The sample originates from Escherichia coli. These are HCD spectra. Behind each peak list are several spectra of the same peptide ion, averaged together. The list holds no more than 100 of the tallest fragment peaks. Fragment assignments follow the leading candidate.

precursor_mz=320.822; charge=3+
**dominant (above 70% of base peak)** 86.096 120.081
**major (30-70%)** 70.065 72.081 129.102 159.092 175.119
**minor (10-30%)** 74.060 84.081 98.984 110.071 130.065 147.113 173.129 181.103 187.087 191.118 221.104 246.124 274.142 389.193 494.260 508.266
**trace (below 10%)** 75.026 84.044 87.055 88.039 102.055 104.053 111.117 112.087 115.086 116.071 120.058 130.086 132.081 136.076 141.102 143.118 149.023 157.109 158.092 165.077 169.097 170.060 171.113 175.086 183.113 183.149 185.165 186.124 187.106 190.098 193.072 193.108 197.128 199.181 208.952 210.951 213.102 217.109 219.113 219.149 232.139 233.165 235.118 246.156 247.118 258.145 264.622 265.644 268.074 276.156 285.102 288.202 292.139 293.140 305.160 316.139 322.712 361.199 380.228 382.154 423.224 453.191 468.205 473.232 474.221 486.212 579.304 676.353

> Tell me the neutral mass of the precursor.
By the relation M = (m/z − 1.00728) × 3, M is 959.444 Da.

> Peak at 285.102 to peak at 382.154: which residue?
The peaks are 97.052 apart, matching proline (P) with residue mass 97.053.

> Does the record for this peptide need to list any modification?
Yes, the peptide bears oxidation on M1.

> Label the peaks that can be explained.
175.12 y1, 508.27 y3, 579.30 y4, 676.35 y5, 285.10 b2, 382.15 b3, 453.19 b4, 157.11 y1-H2O, 158.09 y1-NH3, 305.16 y2-NH3, 246.12 y3-NH3++, 221.10 b2-CH4SO, 389.19 b4-CH4SO, 70.07 immonium P, 104.05 immonium M, 110.07 immonium H, 112.09 immonium R-NH3, 120.08 immonium F, 159.09 immonium W

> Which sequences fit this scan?
M[+15.9949]HPAWFR
ID confidence: firm